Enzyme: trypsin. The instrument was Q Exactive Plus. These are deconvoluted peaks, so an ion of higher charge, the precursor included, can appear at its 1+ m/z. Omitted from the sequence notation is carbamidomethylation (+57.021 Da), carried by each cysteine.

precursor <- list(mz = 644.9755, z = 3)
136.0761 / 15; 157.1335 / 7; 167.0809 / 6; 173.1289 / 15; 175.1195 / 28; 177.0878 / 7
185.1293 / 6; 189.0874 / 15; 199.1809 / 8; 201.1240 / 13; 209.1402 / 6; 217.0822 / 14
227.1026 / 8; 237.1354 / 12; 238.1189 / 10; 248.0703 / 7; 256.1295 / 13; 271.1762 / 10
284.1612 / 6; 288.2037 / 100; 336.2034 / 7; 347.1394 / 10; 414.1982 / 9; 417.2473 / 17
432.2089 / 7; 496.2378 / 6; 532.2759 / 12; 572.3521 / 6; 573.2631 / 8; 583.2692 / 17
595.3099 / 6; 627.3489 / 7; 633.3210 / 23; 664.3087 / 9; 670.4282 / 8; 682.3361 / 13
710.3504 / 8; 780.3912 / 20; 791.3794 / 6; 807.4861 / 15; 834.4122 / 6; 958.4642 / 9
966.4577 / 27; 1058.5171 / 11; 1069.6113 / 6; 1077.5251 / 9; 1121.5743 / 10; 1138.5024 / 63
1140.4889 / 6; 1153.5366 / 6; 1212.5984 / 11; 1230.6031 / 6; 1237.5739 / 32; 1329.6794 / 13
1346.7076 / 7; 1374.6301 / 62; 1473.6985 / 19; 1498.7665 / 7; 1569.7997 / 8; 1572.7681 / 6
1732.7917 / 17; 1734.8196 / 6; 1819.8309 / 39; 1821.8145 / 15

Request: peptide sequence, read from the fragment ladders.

Taking the precursor at m/z 644.9755 with its charge of 3+, we get a neutral mass of 1931.905 Da.

The y ions, taken from the C-terminus, build up from water plus a proton (19.018):
y1 175.1195: +156.1017 = R
y3 417.2473: +242.1278 = a gap consistent with E + L/I, or K + N
y4 532.2759: +115.0286 = D
y5 633.3210: +101.0451 = T
y6 780.3912: +147.0702 = F
y ion 966.4577: +186.0665 = a gap consistent with W, or A + D, or E + G
y ion 1138.5024: +172.0447 = a gap consistent with D + G
y ion 1237.5739: +99.0715 = V
y ion 1374.6301: +137.0562 = H
y ion 1473.6985: +99.0684 = V
y ion 1572.7681: +99.0696 = V
y ion 1732.7917: +160.0236 = C(+57.02)
y ion 1819.8309: +87.0392 = S
From the last y ion to the whole peptide (MH+): 113.08 = L/I

The b ladder begins at 1.007 (a proton) and is read from the N-terminus:
b2 201.1240: +200.1167 = a gap consistent with L/I + S, or T + V
b ion 1153.5366: +952.4126 = residues left unassigned

These singly charged ions give only part of the sequence: LSCVVHV(172.0447 Da)(186.0665 Da)FTD(242.1278 Da)R. L = Leu or Ile.

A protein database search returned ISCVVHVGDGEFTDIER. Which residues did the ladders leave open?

172.0447: GD, 172.048 by calculation
186.0665: GE, 186.064 by calculation
242.1278: IE, 242.127 by calculation
Total: 1931.905 Da calculated, 1931.905 Da from the precursor.

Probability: 0.99
Peak identities: {"a2": 173.1289, "y1": 175.1195, "int. TD-CO": 189.0874, "b2": 201.1240, "int. VH-CO": 209.1402, "int. TD": 217.0822, "int. VH": 237.1354, "int. SC": 248.0703, "int. VVH": 336.2034, "int. SCV": 347.1394, "y3": 417.2473, "int. CVVH": 496.2378, "y4": 532.2759, "y5": 633.3210, "y6": 780.3912, "y8": 966.4577, "y10": 1138.5024, "b11": 1153.5366, "y11": 1237.5739, "y12": 1374.6301, "y13": 1473.6985, "y14": 1572.7681, "y15": 1732.7917, "y16": 1819.8309}